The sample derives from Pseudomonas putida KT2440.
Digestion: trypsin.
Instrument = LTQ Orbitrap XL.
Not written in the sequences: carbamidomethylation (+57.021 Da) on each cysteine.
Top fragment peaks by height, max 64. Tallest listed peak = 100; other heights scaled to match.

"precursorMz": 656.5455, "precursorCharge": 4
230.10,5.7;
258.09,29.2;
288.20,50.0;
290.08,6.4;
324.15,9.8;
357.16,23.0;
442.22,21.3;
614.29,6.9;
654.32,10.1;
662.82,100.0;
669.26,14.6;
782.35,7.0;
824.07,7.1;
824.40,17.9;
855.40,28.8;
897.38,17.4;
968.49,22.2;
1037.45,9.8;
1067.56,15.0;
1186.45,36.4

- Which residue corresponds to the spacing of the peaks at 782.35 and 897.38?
  Gap 115.03: aspartate (D), residue mass 115.03.

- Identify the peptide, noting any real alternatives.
  WHTDELDCEIPCVISNHNDLR
Match probability: 99%

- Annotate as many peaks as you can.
  230.10 PC-CO internal, 258.09 PC internal, 288.20 y2, 290.08 CE internal, 324.15 b2, 357.16 PCV internal, 442.22 y11+++, 614.29 y10++, 654.32 y11-NH3++, 662.82 y11++, 669.26 b5, 782.35 b6, 855.40 y7, 897.38 b7, 968.49 y8, 1067.56 y9, 1186.45 b9

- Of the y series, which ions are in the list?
  y2, y7, y8, y9, y10 and y11.